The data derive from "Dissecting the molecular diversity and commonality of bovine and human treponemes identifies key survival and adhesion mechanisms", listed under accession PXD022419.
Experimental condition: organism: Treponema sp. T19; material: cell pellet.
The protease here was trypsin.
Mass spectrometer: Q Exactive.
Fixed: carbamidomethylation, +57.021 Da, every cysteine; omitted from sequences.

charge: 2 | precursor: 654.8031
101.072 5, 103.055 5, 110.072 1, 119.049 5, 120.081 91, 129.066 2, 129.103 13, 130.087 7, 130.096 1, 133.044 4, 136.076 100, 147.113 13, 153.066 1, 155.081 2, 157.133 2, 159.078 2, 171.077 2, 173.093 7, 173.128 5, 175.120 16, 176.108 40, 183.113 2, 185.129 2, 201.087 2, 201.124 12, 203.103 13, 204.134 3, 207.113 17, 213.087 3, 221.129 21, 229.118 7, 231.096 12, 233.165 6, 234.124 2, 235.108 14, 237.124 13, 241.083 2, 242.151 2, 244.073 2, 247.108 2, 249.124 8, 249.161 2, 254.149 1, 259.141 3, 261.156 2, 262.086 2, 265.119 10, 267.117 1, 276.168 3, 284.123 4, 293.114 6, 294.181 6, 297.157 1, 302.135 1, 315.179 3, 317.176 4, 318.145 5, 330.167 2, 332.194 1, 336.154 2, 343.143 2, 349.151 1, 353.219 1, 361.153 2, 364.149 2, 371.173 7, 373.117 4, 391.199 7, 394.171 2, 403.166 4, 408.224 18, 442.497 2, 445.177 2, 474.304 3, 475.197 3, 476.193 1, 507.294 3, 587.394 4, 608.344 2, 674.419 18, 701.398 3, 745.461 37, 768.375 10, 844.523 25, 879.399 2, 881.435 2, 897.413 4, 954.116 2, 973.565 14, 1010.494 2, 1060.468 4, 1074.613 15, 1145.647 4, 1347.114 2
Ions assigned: y1 +K 147.113 | y2 +F 294.181 | y3 +N 408.224 | y4 +V 507.294 | y5 +T 608.344 | y6 +C 768.375 | y7 +E 897.413 | y8 +Y 1060.468 | b2 +FT 249.124 | y1-H2O 129.103 | y1-NH3 130.087 | y3-NH3 391.199 | y7-H2O 879.399 | b3-H2O 394.171 | a2 221.129 | TV-CO internal 173.128 | TV-H2O internal 183.113 | TV internal 201.124 | TY-CO internal 237.124 | CT-H2O internal 244.073 | TY-H2O internal 247.108 | CT internal 262.086 | TY internal 265.119 | YE internal 293.114 | CTV-H2O internal 343.143 | CTV internal 361.153 | CTVN internal 475.197 | immonium F 120.081 | immonium C(cam) 133.044 | immonium Y 136.076
Best hit: FTYECTVNFK
Confidence: near certain, 99%
PTMs: only the fixed ones | Chemical formula: C60H85N13O18S | Precursor error: +4.6 ppm | Matched intensity: 51% | Cleavages seen: 8 of 9 | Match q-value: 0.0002 | Measured neutral mass: 1307.592 Da | Stretches of unproven order: F1-T2